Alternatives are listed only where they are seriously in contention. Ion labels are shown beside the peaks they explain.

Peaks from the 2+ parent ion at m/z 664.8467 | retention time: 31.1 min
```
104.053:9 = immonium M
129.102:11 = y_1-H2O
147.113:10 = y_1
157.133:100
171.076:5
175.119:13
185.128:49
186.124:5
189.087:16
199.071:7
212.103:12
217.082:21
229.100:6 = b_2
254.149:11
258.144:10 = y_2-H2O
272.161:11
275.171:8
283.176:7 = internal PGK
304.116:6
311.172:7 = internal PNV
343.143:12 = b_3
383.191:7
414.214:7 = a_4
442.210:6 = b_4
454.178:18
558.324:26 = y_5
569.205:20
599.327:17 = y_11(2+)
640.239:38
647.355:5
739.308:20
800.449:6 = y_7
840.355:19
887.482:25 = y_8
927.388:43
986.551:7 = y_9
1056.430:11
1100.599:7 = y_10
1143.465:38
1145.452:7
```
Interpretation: MPNVSLEPGKEK [near certain, 99%]
Modified residues: none | Chemical formula: C57H97N15O19S | Calculated mass: 1327.6806 Da | Mass error: -1.3 ppm | Cleavages seen: 7 of 11 | Measured neutral mass: 1327.679 Da | Order not fixed by the main ion series: L6-E7, P8-E11

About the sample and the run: The sample comes from Maribacter sp. MAR_2009_72. Sample conditions: strain: MAR_2009_72 (DSM 29384); material: cells; medium: HaHa_100V with 0.3 g/L casamino acids; treatment: galactose; dose: 2 g/L; time: harvest at OD600 0.25. Digestion of the proteins employed trypsin. Measured on Q Exactive HF (HCD).